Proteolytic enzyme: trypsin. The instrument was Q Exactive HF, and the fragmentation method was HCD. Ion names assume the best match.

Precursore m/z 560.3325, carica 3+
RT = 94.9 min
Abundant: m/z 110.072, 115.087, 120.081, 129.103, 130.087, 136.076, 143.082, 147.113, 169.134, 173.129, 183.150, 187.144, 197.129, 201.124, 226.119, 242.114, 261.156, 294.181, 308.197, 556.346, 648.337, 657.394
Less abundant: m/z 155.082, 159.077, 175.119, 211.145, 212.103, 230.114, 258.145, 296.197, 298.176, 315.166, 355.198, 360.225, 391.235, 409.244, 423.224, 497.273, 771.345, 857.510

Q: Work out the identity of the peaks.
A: 147.113 = y1 +K, 261.156 = y2 +N, 360.225 = y3 +V, 556.346 = y5 +PV, 657.394 = y6 +T, 857.510 = y8 +TV, 143.082 = b2 +AA, 230.114 = b3 +S, 129.103 = y1-H2O, 130.087 = y1-NH3, 212.103 = b3-H2O, 497.273 = b6-H2O, 115.087 = a2, 296.197 = int PVV, 298.176 = int VTP, 308.197 = int LPP, 409.244 = int TLPP

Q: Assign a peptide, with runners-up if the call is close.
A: AASATLPPITVTPVVNK
Certainty: 99%